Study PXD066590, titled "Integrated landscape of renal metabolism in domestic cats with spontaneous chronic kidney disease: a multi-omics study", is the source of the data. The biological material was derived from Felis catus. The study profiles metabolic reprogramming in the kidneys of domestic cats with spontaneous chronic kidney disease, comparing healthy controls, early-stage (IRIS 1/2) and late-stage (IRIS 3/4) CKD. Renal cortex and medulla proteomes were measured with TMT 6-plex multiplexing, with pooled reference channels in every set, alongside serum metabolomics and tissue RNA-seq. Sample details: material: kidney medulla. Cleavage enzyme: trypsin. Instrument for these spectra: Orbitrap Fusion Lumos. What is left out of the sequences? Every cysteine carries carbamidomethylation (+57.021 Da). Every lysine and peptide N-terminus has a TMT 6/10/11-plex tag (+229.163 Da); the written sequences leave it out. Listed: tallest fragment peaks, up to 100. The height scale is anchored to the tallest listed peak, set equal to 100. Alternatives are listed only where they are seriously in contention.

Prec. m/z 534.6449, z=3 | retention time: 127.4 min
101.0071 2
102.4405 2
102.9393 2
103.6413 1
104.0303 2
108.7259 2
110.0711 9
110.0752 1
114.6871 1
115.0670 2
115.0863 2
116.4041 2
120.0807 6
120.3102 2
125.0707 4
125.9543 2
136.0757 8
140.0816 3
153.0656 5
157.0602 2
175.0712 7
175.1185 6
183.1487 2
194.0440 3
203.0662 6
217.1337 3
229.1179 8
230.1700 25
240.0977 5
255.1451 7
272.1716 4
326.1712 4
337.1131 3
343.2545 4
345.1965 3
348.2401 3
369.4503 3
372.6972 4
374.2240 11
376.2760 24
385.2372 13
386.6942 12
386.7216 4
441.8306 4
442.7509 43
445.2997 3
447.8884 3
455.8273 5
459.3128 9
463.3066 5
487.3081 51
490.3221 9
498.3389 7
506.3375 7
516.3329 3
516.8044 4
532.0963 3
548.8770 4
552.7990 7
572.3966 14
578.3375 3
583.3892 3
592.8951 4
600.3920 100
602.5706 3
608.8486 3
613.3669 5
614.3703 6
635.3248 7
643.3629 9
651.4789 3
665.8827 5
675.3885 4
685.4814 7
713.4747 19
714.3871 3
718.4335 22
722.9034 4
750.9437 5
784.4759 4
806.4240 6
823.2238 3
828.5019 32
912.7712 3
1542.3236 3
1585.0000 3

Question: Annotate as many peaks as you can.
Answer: imm F (120.0807); y1 (175.1185); whole tag (230.1700); y2-NH3 (255.1451); y2 (272.1716); b1 (343.2545); y6++ (385.2372); y7++ (442.7509); b2 (490.3221); y4 (498.3389); b7++ (552.7990); y5 (613.3669); b9++ (665.8827); b4 (718.4335)

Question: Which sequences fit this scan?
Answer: LFLDDRDLLPR
Estimated probability: 0.99
Runners-up: none in contention

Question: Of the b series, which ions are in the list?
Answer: b1, b2, b4, b7 and b9.

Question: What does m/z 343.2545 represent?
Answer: m/z 343.2545: b1, the first residue (L), charge 1+.

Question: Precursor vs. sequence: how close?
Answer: Computed m/z 534.6453, giving -0.7 ppm error.